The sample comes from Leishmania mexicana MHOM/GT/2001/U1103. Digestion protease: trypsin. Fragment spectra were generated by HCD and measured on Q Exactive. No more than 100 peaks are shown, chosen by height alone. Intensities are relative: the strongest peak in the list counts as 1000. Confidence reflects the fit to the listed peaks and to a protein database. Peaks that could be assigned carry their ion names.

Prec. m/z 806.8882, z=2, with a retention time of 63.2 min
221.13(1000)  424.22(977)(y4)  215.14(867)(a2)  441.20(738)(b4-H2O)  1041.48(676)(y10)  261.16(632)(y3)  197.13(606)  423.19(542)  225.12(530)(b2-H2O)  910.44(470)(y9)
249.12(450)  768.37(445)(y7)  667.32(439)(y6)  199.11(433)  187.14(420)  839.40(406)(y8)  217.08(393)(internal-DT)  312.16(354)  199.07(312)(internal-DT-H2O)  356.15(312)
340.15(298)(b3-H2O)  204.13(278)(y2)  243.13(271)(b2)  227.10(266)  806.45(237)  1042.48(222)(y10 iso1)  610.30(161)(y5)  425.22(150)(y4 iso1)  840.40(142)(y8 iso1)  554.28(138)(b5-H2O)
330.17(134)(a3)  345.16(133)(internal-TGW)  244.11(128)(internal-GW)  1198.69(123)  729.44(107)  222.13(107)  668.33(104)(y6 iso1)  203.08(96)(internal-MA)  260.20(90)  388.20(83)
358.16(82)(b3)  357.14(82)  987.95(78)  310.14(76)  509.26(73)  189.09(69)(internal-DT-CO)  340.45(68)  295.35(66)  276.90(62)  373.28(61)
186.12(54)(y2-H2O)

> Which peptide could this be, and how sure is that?
ELDTIMAATGWYGGK - 99%

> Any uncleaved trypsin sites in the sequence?
The peptide contains none.